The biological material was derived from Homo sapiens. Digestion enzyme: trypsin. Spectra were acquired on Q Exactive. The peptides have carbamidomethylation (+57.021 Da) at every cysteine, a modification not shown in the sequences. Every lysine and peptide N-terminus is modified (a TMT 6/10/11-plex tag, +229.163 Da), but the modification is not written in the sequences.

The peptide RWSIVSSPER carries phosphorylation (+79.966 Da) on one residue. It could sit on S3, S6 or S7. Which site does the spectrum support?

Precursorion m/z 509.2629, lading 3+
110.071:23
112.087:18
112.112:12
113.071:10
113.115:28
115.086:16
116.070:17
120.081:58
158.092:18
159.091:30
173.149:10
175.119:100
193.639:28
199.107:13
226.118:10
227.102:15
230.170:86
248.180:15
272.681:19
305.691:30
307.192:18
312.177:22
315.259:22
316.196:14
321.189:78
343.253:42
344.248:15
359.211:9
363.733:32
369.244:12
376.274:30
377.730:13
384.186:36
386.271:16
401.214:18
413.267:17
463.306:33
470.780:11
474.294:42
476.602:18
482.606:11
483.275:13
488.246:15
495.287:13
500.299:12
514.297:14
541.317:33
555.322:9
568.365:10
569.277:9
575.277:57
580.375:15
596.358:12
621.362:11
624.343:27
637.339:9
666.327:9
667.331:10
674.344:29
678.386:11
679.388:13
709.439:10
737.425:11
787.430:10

Looking at y5+ at 575.277, y6+ at 674.344 and y7+ at 787.430, the match is with S3, not with S6. Localization to S3 is in line with y4+ at 488.246, y5+ at 575.277 and y6+ at 674.344; localization to S7 is not. Site: S3. Peptide: RWS[+79.9663]IVSSPER.

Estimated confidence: 99%
Fragment ions: 112.087 = imm(R-NH3), 158.092 = y1-NH3+, 159.091 = imm(W), 175.119 = y1+, 193.639 = b1++, 230.170 = cleaved tag, 321.189 = b3-H3PO4++, 377.730 = b4-H3PO4++, 384.186 = y3-NH3+, 386.271 = b1+, 401.214 = y3+, 470.780 = b6-H3PO4++, 476.602 = precursor-H3PO4+++, 488.246 = y4+, 514.297 = b7-H3PO4++, 555.322 = b2-NH3+, 575.277 = y5+, 667.331 = b9-H2O++, 674.344 = y6+, 787.430 = y7+